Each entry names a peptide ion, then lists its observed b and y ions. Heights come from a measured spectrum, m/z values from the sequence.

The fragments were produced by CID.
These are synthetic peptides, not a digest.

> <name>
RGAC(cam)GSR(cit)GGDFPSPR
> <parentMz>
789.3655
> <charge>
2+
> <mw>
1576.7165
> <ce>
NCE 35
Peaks
mz 603.325, rel 100, label y5
mz 975.406, rel 62, label b10
mz 711.315, rel 15, label y14^2+
mz 456.257, rel 4, label y4
mz 746.336, rel 3, label b7
mz 702.310, rel 2, label b14^2+
mz 832.395, rel 2, label y8
mz 1122.474, rel 2, label b11
mz 567.270, rel 1, label y11^2+
//

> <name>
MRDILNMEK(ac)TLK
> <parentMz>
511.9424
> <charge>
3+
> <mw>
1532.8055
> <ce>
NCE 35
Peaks
mz 502.239, rel 100, label b8^2+
mz 531.350, rel 94, label y4
mz 453.242, rel 90, label y7^2+
mz 660.393, rel 84, label y5
mz 637.815, rel 78, label b10^2+
mz 629.344, rel 69, label b5
mz 437.717, rel 55, label b7^2+
mz 396.220, rel 43, label y6^2+
mz 791.433, rel 43, label y6
mz 372.197, rel 42, label b6^2+
mz 587.291, rel 40, label b9^2+
mz 743.387, rel 34, label b6
mz 361.245, rel 31, label y3
mz 694.357, rel 28, label b11^2+
mz 905.476, rel 23, label y7
mz 403.176, rel 22, label b3
mz 874.427, rel 18, label b7
mz 315.176, rel 17, label b5^2+
mz 516.260, rel 11, label b4
mz 288.149, rel 10, label b2
mz 623.839, rel 10, label y10^2+
mz 260.197, rel 9, label y2
mz 266.179, rel 8, label y4^2+
mz 701.890, rel 8, label y11^2+
mz 330.700, rel 7, label y5^2+
mz 566.326, rel 5, label y9^2+
mz 258.634, rel 4, label b4^2+
mz 1003.470, rel 4, label b8
mz 147.113, rel 2, label y1
//

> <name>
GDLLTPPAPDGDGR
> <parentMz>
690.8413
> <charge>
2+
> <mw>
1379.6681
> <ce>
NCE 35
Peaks
mz 881.411, rel 100, label y9
mz 500.271, rel 48, label b5
mz 441.209, rel 32, label y9^2+
mz 982.459, rel 12, label y10
mz 548.275, rel 4, label y11^2+
mz 616.269, rel 4, label y6
mz 765.414, rel 4, label b8
mz 286.140, rel 3, label b3
mz 491.733, rel 3, label y10^2+
mz 662.331, rel 3, label y13^2+
mz 784.358, rel 3, label y8
mz 232.140, rel 2, label y2
mz 399.224, rel 2, label b4
mz 604.817, rel 2, label y12^2+
mz 1149.542, rel 1, label b12
//

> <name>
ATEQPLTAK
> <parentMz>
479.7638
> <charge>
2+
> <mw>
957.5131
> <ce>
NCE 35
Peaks
mz 529.334, rel 100, label y5
mz 786.436, rel 68, label y7
mz 657.393, rel 46, label y6
mz 393.721, rel 45, label y7^2+
mz 430.193, rel 28, label b4
mz 319.198, rel 26, label y3
mz 444.245, rel 26, label y8^2+
mz 173.092, rel 16, label b2
mz 640.330, rel 16, label b6
mz 218.150, rel 9, label y2
mz 302.135, rel 7, label b3
mz 741.378, rel 7, label b7
mz 265.171, rel 4, label y5^2+
mz 812.415, rel 4, label b8
mz 147.113, rel 2, label y1
mz 432.282, rel 2, label y4
//

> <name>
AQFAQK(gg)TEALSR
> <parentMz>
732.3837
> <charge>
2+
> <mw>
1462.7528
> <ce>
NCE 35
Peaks
mz 632.836, rel 100, label y10^2+
mz 676.362, rel 94, label y6
mz 918.500, rel 51, label y7
mz 1046.559, rel 38, label y8
mz 1117.596, rel 37, label y9
mz 446.272, rel 34, label y4
mz 1202.616, rel 31, label b10
mz 1264.664, rel 29, label y10
mz 262.151, rel 25, label y2
mz 347.171, rel 24, label b3
mz 375.235, rel 24, label y3
mz 788.405, rel 23, label b6
mz 575.315, rel 22, label y5
mz 559.302, rel 16, label y9^2+
mz 459.754, rel 13, label y7^2+
mz 696.865, rel 13, label y11^2+
mz 889.453, rel 13, label b7
mz 1089.532, rel 12, label b9
mz 418.208, rel 10, label b4
mz 394.706, rel 9, label b6^2+
mz 523.783, rel 8, label y8^2+
mz 1018.495, rel 8, label b8
mz 546.267, rel 6, label b5
mz 1289.648, rel 3, label b11
mz 445.230, rel 1, label b7^2+
mz 509.751, rel 1, label b8^2+
//

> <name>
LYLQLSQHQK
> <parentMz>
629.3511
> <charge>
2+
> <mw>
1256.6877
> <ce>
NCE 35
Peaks
mz 491.277, rel 100, label y8^2+
mz 740.405, rel 82, label y6
mz 981.548, rel 52, label y8
mz 868.464, rel 51, label y7
mz 572.809, rel 38, label y9^2+
mz 277.155, rel 37, label b2
mz 983.531, rel 31, label b8
mz 412.230, rel 29, label y3
mz 518.297, rel 18, label b4
mz 1111.589, rel 18, label b9
mz 390.239, rel 15, label b3
mz 540.289, rel 12, label y4
mz 275.171, rel 10, label y2
mz 434.735, rel 6, label y7^2+
mz 846.472, rel 6, label b7
mz 718.413, rel 4, label b6
mz 370.706, rel 3, label y6^2+
mz 556.298, rel 1, label b9^2+
mz 1144.611, rel 1, label y9
//

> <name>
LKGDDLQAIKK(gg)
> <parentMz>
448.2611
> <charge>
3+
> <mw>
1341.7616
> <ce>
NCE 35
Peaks
mz 615.346, rel 100, label y10^2+
mz 573.372, rel 23, label y4
mz 551.299, rel 20, label y9^2+
mz 502.335, rel 11, label y3
mz 385.706, rel 9, label b7^2+
mz 522.788, rel 7, label y8^2+
mz 529.262, rel 7, label b5
mz 642.346, rel 7, label b6
mz 242.186, rel 6, label b2
mz 389.251, rel 6, label y2
mz 421.224, rel 5, label b8^2+
mz 351.219, rel 4, label y5^2+
mz 321.676, rel 3, label b6^2+
mz 541.814, rel 3, label b10^2+
mz 261.156, rel 2, label y1
mz 287.190, rel 2, label y4^2+
mz 407.761, rel 2, label y6^2+
mz 701.430, rel 2, label y5
mz 770.404, rel 2, label b7
mz 841.441, rel 2, label b8
mz 251.671, rel 1, label y3^2+
mz 299.208, rel 1, label b3
mz 414.235, rel 1, label b4
mz 477.766, rel 1, label b9^2+
//

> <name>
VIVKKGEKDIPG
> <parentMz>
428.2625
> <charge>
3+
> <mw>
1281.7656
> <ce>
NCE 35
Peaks
mz 535.814, rel 100, label y10^2+
mz 555.848, rel 36, label b10^2+
mz 499.306, rel 22, label b9^2+
mz 592.356, rel 21, label y11^2+
mz 173.092, rel 18, label y2
mz 213.160, rel 12, label b2
mz 486.280, rel 6, label y9^2+
mz 843.457, rel 4, label y8
mz 401.203, rel 3, label y4
mz 441.792, rel 3, label b8^2+
mz 715.362, rel 3, label y7
mz 286.176, rel 2, label y3
mz 377.745, rel 2, label b7^2+
mz 422.232, rel 2, label y8^2+
mz 312.228, rel 1, label b3
//

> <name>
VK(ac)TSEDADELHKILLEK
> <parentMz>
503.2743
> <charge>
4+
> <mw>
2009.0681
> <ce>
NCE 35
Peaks
mz 619.361, rel 100, label y10^2+
mz 712.393, rel 85, label y12^2+
mz 475.265, rel 73, label y12^3+
mz 654.880, rel 66, label y11^2+
mz 436.922, rel 63, label y11^3+
mz 702.330, rel 44, label b6
mz 580.972, rel 37, label y15^3+
mz 561.848, rel 33, label y9^2+
mz 587.304, rel 26, label b5
mz 270.181, rel 18, label b2
mz 371.229, rel 18, label b3
mz 458.261, rel 17, label b4
mz 440.784, rel 16, label y7^2+
mz 413.243, rel 15, label y10^3+
mz 776.914, rel 13, label y13^2+
mz 372.255, rel 12, label y6^2+
mz 637.674, rel 12, label y16^3+
mz 621.995, rel 11, label b16^3+
mz 389.239, rel 9, label y3
mz 276.155, rel 8, label y2
mz 351.669, rel 8, label b6^2+
mz 294.155, rel 7, label b5^2+
mz 387.187, rel 7, label b7^2+
mz 497.326, rel 7, label y8^2+
mz 615.408, rel 7, label y5
mz 541.286, rel 6, label b14^3+
mz 374.901, rel 5, label y9^3+
mz 698.341, rel 5, label b12^2+
mz 547.289, rel 4, label y14^3+
mz 743.503, rel 4, label y6
mz 251.665, rel 3, label y4^2+
mz 578.981, rel 3, label b15^3+
mz 634.294, rel 3, label b11^2+
mz 754.883, rel 3, label b13^2+
mz 773.368, rel 3, label b7
mz 820.430, rel 3, label y14^2+
mz 308.207, rel 2, label y5^2+
mz 331.887, rel 2, label y8^3+
mz 423.198, rel 2, label b11^3+
mz 444.701, rel 2, label b8^2+
mz 465.897, rel 2, label b12^3+
mz 518.279, rel 2, label y13^3+
mz 811.425, rel 2, label b14^2+
mz 888.395, rel 2, label b8
mz 147.113, rel 1, label y1
mz 229.634, rel 1, label b4^2+
mz 565.764, rel 1, label b10^2+
mz 880.561, rel 1, label y7
//

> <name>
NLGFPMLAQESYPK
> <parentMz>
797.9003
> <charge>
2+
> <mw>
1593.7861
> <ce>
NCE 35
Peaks
mz 1163.577, rel 100, label y10
mz 432.224, rel 15, label b4
mz 285.156, rel 13, label b3
mz 582.292, rel 11, label y10^2+
mz 1367.666, rel 10, label y12
mz 684.337, rel 7, label y12^2+
mz 822.399, rel 7, label y7
mz 655.826, rel 6, label y11^2+
mz 751.362, rel 5, label y6
mz 1351.635, rel 5, label b12
mz 407.229, rel 4, label y3
mz 935.483, rel 4, label y8
mz 1188.572, rel 4, label b11
mz 1310.645, rel 4, label y11
mz 228.134, rel 3, label b2
mz 623.304, rel 3, label y5
mz 773.401, rel 3, label b7
mz 244.166, rel 2, label y2
mz 494.261, rel 2, label y4
mz 740.879, rel 2, label y13^2+
mz 972.497, rel 2, label b9
mz 1066.524, rel 2, label y9
mz 660.317, rel 1, label b6
mz 844.439, rel 1, label b8
//

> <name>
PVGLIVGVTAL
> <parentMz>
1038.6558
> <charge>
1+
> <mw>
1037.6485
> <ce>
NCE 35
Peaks
mz 907.561, rel 100, label b10
mz 735.476, rel 79, label b8
mz 836.524, rel 60, label b9
mz 636.408, rel 34, label b7
mz 579.386, rel 32, label b6
mz 480.318, rel 18, label b5
mz 367.234, rel 8, label b4
mz 559.345, rel 8, label y6
mz 672.429, rel 5, label y7
mz 842.535, rel 2, label y9
//